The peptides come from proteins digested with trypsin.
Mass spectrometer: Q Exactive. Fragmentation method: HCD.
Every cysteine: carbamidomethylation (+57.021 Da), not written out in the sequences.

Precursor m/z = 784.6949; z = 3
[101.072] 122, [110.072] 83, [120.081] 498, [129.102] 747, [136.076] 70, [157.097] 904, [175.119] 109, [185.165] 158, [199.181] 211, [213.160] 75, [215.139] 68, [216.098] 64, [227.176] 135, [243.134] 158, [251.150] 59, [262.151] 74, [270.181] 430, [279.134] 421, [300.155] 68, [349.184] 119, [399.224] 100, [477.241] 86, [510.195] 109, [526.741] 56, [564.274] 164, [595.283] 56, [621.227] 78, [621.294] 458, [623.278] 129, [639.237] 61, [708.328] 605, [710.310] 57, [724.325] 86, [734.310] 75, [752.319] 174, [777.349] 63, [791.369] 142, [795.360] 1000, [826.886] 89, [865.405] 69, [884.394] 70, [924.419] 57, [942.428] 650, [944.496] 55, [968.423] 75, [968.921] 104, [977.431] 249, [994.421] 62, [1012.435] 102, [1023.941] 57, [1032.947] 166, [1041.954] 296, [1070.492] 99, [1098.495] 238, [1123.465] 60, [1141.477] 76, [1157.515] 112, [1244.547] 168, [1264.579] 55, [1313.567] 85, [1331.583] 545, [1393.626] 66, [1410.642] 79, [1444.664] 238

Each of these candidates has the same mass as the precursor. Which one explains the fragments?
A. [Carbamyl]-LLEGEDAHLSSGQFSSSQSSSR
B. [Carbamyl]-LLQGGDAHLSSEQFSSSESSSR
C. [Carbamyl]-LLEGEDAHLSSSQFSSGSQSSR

C, sequence [Carbamyl]-LLEGEDAHLSSSQFSSGSQSSR.

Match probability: 90%
Fragment matches: {"y1": 175.119, "y2": 262.151, "y3": 349.184, "y4": 477.241, "y5": 564.274, "y6": 621.294, "y7": 708.328, "y8": 795.360, "y9": 942.428, "y10": 1070.492, "y11": 1157.515, "y12": 1244.547, "y13": 1331.583, "y14": 1444.664, "y15^2+": 791.369, "y16^2+": 826.886, "y17^2+": 884.394, "y19^2+": 977.431, "y20^2+": 1041.954, "y21^2+": 1098.495, "b1": 157.097, "b2": 270.181, "b3": 399.224, "b13": 1410.642, "y8-H2O": 777.349, "y9-H2O": 924.419, "y10-H2O^2+": 526.741, "y13-H2O": 1313.567, "y19-H2O^2+": 968.423, "y19-NH3^2+": 968.921, "y20-H2O^2+": 1032.947, "b12-H2O": 1264.579, "b13-NH3": 1393.626, "a1": 129.102, "internal LE-CO": 215.139, "internal SQ": 216.098, "internal LE": 243.134, "internal HL": 251.150, "internal LEG": 300.155, "Imm-Q": 101.072, "Imm-H": 110.072, "Imm-F": 120.081}